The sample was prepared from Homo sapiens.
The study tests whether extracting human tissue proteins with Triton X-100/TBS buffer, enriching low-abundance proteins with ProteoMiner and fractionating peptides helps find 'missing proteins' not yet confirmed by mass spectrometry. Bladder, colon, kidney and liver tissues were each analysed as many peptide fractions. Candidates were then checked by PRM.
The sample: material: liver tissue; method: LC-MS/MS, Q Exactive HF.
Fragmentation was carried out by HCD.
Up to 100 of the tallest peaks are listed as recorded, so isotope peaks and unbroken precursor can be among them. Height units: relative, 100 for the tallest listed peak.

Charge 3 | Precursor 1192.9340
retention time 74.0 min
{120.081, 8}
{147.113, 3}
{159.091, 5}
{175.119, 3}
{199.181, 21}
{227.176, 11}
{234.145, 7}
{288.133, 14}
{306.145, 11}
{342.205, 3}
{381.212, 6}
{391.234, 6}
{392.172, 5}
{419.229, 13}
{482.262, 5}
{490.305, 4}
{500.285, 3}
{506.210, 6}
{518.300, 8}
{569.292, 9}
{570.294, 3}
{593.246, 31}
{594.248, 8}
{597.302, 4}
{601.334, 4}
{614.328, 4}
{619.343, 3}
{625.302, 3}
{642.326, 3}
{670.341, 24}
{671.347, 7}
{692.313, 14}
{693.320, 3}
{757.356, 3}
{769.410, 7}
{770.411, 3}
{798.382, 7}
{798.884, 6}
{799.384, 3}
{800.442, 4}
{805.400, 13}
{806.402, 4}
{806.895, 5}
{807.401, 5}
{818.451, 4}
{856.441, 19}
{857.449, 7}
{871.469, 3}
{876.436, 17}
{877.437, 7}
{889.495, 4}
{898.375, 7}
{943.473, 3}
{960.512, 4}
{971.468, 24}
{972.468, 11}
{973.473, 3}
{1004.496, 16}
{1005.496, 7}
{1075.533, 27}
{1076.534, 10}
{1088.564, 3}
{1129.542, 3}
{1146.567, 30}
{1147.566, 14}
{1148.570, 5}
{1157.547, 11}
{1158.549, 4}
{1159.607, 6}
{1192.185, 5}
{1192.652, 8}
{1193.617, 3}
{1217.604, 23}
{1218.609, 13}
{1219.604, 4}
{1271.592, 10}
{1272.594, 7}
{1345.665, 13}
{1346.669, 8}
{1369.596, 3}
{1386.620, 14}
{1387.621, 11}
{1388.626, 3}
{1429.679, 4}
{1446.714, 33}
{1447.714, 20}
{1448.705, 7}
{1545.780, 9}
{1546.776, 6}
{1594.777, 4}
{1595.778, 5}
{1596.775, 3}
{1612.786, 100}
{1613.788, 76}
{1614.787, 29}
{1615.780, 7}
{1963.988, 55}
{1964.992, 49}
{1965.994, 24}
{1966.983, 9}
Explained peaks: 175.119 y1 +R, 392.172 y3 +GC[Carbamidomethyl], 506.210 y4 +N, 593.246 y5 +S, 692.313 y6 +V, 805.400 y7 +L, 876.436 y8 +A, 1004.496 y9 +Q, 1075.533 y10 +A, 1146.567 y11 +A, 1217.604 y12 +A, 1345.665 y13 +Q, 1446.714 y14 +T, 1545.780 y15 +V, 1963.988 y19, 1129.542 y11-NH3, 1429.679 y14-NH3, 288.133 GTF-H2O internal, 306.145 GTF internal, 419.229 GTFL internal, 120.081 Imm-F, 159.091 Imm-W, 594.248 y5 13C, 693.320 y6 13C, 806.402 y7 13C, 877.437 y8 13C, 1005.496 y9 13C, 1076.534 y10 13C, 1147.566 y11 13C, 1148.570 y11 13C2, 1218.609 y12 13C, 1219.604 y12 13C2, 1346.669 y13 13C, 1447.714 y14 13C, 1448.705 y14 13C2, 1546.776 y15 13C, 1964.992 y19 13C, 1965.994 y19 13C2, 1966.983 y19 13C3
Shortlist:
- SEDDWDKVIAVNLKGTFLVTQAAAQALVSNGC[Carbamidomethyl]R: probable
Molecular formula: C155H250N44O51S
Calculated mass: 3575.8042 Da
Error: -6.7 ppm
Cleavages seen: 15 of 32
From protein: (3R)-3-hydroxyacyl-CoA dehydrogenase (HSD17B8, Q92506)
Position in protein: 116-148